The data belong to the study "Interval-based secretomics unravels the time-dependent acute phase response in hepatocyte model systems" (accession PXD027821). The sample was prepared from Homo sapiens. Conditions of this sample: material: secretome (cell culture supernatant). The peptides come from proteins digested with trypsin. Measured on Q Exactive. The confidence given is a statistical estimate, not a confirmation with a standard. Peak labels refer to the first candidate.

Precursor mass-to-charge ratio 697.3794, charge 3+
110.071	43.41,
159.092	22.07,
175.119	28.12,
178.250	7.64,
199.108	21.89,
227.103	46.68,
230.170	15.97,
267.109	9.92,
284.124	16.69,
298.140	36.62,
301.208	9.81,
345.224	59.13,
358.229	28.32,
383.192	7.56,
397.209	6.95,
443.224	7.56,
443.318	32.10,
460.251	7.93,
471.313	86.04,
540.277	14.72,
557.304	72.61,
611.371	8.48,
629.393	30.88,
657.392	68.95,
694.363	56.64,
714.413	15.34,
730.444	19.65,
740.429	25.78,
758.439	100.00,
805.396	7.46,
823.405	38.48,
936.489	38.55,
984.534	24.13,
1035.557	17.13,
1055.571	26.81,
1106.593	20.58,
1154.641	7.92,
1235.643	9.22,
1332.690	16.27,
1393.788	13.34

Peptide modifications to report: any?
Yes, the peptide carries a TMT 6/10/11-plex tag on the N-terminus.

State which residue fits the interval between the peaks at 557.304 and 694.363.
Observed difference: 137.059. Matching residue: histidine (H). Residue mass: 137.059.

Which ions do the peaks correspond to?
  110.071 imm. H
  159.092 imm. W
  175.119 y1
  199.108 internal TP
  227.103 internal PE
  230.170 whole tag
  267.109 internal EH
  284.124 internal PDA
  298.140 internal PEA
  301.208 b1
  345.224 y3
  358.229 b2
  383.192 internal PDAV
  397.209 internal PEAV
  443.224 y4-NH3
  443.318 a3
  460.251 y4
  471.313 b3
  540.277 y5-NH3
  557.304 y5
  629.393 a4
  657.392 b4
  694.363 y6
  730.444 a5
  740.429 b5-H2O
  758.439 b5
  805.396 y7-H2O
  823.405 y7
  936.489 y8
  984.534 b7
  1035.557 y9
  1055.571 b8
  1106.593 y10
  1154.641 b9
  1235.643 y11
  1332.690 y12

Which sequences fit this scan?
1. [TMT6plex]-AGLWTPEAVIEHPDAVR: 99%

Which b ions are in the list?
b1, b2, b3, b4, b5, b7, b8 and b9.

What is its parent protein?
S-methylmethionine--homocysteine S-methyltransferase BHMT2 (BHMT2, Q9H2M3), residues 41 to 57.